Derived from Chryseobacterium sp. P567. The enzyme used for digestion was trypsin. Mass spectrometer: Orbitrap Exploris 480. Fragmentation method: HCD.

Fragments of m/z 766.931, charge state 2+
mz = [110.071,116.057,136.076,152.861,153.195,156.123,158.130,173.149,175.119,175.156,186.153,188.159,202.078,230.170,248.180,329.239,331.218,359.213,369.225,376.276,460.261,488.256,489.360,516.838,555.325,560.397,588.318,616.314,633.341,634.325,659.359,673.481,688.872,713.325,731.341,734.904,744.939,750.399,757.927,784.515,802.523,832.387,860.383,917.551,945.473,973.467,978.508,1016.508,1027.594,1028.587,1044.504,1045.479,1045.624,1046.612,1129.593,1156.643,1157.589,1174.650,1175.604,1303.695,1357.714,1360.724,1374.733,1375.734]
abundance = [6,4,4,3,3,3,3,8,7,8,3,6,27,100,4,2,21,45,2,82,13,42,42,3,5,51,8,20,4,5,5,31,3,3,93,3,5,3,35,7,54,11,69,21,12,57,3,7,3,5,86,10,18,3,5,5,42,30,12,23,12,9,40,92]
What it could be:
1. [+229.1629]-EEQDELALK[+229.1629] (near certain)
Modified residues: a TMT 6/10/11-plex tag on the N-terminus and a TMT 6/10/11-plex tag on K9
Formula: C61[13C]8H115N13[15N]2O23
Calculated monoisotopic mass: 1531.8499 Da
Bond coverage: 8 of 8
Observed mass: 1531.847 Da
Fragment matches:
230.170  tag ion
731.341  b4
1044.504  b7
376.276  y1
860.383  b5
973.467  b6
802.523  y5
560.397  y3
359.213  b1
1157.589  b8
488.256  b2
489.360  y2
757.927  prec-H2O 2+
673.481  y4
1174.650  y8
917.551  y6
331.218  a1
616.314  b3
460.261  a2
945.473  a6
832.387  a5
588.318  a3
784.515  y5-H2O
1016.508  a7
1129.593  a8
1156.643  y8-H2O
1028.587  y7-NH3
1027.594  y7-H2O
713.325  b4-H2O